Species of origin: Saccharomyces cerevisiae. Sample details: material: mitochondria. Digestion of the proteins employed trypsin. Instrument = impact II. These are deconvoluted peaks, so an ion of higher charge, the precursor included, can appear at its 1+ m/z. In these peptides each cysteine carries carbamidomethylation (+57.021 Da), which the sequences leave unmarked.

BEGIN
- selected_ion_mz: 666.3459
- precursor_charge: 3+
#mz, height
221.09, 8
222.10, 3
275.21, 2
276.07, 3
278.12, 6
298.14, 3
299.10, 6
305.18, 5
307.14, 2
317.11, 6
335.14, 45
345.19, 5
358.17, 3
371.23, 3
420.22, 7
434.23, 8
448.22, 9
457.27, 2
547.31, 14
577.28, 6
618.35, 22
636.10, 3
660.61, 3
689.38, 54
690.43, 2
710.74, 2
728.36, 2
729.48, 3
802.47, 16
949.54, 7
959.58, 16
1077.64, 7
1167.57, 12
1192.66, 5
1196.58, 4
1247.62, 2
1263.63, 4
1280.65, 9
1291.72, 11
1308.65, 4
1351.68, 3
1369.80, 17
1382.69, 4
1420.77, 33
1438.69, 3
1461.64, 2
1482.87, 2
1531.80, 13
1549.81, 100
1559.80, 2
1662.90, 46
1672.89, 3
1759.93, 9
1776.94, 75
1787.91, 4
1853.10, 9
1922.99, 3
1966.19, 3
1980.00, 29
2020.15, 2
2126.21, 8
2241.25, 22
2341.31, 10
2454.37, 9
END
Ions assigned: 1549.81 y14; 1776.94 y16; 689.38 y7; 1662.90 y15; 335.14 b3; 1420.77 y13; 618.35 y6; 802.47 y8; 547.31 y5; 1531.80 y14-H2O; 1291.72 y12; 1280.65 a11; 1759.93 y16-NH3; 448.22 b4; 221.09 b2; 434.23 y4; 949.54 y9; 420.22 a4; 1077.64 y10; 305.18 y3; 1192.66 y11; 345.19 y7++; 1308.65 b11; 222.10 b2 13C; 1922.99 y17-NH3; 307.14 a3
Candidates, best first:
1. GYNIEEVDKFLAAIESAK (almost certain, 99%)
Calculated monoisotopic mass: 1996.0153 Da; Error: +0.3 ppm; Organism: Saccharomyces cerevisiae; Residues the ladder does not order: G1-Y2, S16-K18